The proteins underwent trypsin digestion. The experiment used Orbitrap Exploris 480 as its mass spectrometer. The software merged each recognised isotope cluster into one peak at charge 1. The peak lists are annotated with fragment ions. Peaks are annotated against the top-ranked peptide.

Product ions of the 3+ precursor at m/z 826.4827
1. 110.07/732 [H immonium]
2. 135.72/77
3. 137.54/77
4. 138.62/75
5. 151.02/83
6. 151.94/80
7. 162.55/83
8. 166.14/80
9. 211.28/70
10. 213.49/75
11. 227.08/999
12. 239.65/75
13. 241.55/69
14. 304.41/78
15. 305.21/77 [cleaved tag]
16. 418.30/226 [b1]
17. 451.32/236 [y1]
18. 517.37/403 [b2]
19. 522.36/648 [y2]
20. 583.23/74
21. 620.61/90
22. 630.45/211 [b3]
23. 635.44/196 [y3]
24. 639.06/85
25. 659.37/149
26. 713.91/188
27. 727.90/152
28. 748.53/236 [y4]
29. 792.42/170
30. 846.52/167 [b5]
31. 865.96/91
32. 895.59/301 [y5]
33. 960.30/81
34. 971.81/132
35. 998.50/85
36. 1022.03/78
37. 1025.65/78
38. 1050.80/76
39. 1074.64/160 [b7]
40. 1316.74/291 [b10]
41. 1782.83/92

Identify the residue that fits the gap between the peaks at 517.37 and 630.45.
The spacing comes out at 113.08. That corresponds to leucine or isoleucine (L/I), residue mass 113.08.

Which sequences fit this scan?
{"[TMTpro]-LVITDLDGNAHEFLIAK[TMTpro]": "99%"}

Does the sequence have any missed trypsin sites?
Missed cleavages: none.

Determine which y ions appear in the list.
y1, y2, y3, y4 and y5.

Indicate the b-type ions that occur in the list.
b1, b2, b3, b5, b7 and b10.

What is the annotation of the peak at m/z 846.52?
m/z 846.52: b5, the first 5 residues (LVITD), charge 1+.